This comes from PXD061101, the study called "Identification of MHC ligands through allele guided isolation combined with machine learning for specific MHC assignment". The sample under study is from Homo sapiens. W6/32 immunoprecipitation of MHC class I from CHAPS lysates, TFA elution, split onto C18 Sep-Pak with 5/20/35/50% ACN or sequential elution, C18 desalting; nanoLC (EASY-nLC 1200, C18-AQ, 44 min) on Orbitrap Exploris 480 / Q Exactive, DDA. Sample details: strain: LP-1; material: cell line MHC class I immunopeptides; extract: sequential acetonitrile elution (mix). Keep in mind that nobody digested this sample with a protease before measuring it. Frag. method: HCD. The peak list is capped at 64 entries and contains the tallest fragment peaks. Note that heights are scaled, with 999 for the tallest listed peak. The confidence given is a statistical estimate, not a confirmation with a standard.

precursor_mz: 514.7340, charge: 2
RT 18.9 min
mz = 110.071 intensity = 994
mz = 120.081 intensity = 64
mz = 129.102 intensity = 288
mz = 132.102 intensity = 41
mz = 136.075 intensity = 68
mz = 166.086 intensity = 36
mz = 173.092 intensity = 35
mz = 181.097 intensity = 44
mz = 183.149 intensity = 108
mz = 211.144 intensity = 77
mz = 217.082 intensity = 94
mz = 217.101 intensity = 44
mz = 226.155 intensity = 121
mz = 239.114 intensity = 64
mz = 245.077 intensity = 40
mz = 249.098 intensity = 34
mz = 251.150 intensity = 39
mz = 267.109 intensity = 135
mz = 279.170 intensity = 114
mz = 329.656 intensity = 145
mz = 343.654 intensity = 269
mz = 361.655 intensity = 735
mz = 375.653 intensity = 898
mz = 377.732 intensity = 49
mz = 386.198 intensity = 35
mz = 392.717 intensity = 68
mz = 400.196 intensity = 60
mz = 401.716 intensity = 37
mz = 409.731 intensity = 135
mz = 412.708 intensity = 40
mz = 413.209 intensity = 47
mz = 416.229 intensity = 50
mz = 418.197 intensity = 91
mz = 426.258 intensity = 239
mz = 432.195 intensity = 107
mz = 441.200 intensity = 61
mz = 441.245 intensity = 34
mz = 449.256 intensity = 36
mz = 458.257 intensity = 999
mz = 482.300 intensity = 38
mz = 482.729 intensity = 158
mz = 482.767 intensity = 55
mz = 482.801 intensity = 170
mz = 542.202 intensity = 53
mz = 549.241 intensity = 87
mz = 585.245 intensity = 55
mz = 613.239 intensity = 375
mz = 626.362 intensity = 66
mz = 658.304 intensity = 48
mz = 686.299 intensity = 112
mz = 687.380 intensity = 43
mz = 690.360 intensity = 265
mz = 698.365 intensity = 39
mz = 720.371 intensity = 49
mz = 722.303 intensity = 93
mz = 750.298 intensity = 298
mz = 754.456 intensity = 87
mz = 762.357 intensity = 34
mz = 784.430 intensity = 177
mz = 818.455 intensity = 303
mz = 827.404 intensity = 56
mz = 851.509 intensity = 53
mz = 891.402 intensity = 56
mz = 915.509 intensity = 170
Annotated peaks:
110.071 H immonium
120.081 F immonium
166.086 y1
239.114 a2
249.098 b2-H2O
267.109 b2
279.170 y2
375.653 b6++
416.229 y3
432.195 b7++
542.202 b4
549.241 b5-CH4SO
585.245 a5
613.239 b5
686.299 b6-CH4SO
698.365 y6-CH4SO
722.303 a6
750.298 b6
762.357 y6
827.404 y7-CH4SO
891.402 y7
Putative peptide: HEM(+15.99)QAHIF [0.99]
Chemical formula: C45H65N13O13S
Error: -1.1 ppm
Matched intensity: 39%
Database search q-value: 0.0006
Protein match: AMP deaminase 1 (AMPD1, P23109)
Protein positions: 52-59
Protein's organism: Homo sapiens
Precursor neutral mass: 1027.453 Da
Residues whose order the peaks leave open: M3-Q4